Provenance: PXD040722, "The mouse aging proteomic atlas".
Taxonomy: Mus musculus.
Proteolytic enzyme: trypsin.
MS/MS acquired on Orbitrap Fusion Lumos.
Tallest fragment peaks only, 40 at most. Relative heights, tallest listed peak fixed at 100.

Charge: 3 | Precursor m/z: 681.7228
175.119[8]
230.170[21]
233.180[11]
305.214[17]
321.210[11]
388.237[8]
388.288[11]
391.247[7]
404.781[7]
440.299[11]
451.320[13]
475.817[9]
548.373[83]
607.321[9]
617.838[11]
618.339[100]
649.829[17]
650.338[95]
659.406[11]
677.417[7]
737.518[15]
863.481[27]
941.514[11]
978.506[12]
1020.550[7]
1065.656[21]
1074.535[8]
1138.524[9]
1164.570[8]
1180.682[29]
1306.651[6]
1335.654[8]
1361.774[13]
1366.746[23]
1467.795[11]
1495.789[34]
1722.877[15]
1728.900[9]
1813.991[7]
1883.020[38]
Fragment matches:
451.320	y(1)
548.373	y(2)
677.417	y(3)
863.481	y(5)
978.506	y(6)
1164.570	y(8)
1306.651	y(10)
737.518	b(1)
404.781	b(2)^2+
440.299	b(3)^2+
475.817	b(4)^2+
1065.656	b(5)
1180.682	b(6)
1366.746	b(8)
1495.789	b(9)
659.406	y(3)-H2O
1467.795	a(9)
305.214	whole tag
Potential peptides:
#1 [TMTpro]-K[TMTpro]AAADDGEEPK[TMTpro], 99%
Modifications: a TMTpro tag on the N-terminus, a TMTpro tag on K1 and a TMTpro tag on K11; Chemical formula: C70[13C]21H150N16[15N]6O29; Theoretical neutral mass: 2042.1466 Da; Precursor error: +0.0 ppm; Backbone bonds with an ion: 9 of 10; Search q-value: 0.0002; Precursor neutral mass: 2042.147 Da; Order not fixed by the main ion series: G7-E8